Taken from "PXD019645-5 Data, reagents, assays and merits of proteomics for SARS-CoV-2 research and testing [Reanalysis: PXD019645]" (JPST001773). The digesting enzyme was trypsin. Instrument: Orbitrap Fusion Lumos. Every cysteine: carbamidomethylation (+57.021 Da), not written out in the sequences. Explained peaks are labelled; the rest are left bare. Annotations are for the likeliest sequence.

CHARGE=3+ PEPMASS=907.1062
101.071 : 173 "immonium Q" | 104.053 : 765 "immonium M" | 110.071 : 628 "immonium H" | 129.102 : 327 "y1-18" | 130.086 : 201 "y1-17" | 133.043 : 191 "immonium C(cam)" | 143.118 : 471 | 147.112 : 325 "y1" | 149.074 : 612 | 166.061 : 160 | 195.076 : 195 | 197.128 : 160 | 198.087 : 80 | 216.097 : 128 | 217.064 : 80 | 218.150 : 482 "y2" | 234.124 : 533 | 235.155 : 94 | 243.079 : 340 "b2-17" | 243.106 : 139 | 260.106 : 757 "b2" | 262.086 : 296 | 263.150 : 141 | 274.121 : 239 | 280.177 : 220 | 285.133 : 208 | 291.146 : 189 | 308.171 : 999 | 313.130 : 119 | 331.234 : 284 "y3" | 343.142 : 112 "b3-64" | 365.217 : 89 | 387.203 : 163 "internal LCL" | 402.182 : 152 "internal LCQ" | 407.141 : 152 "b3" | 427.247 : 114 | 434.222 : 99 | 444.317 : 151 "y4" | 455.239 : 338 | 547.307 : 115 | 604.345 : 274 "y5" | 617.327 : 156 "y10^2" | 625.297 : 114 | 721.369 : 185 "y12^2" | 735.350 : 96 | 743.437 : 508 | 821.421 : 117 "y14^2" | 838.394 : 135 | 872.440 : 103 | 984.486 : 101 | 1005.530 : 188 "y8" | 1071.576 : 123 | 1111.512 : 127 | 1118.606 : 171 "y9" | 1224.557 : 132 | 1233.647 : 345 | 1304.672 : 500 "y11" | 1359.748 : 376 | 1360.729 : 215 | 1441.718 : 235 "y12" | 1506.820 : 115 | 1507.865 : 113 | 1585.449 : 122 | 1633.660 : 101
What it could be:
#1 MQM[+15.9949]NTNQLTSIHADLCQLCLLAK (confident, 99%)
Mods: oxidation on M3
Formula: C112H191N33O37S4
Error: +0.2 ppm
Share of listed intensity explained: 45%
Bonds covered: 13 of 22
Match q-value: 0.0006
Measured neutral mass: 2718.297 Da
Order not shown by the fragments: M1-Q2, N4-T9, S10-I11, C16-L18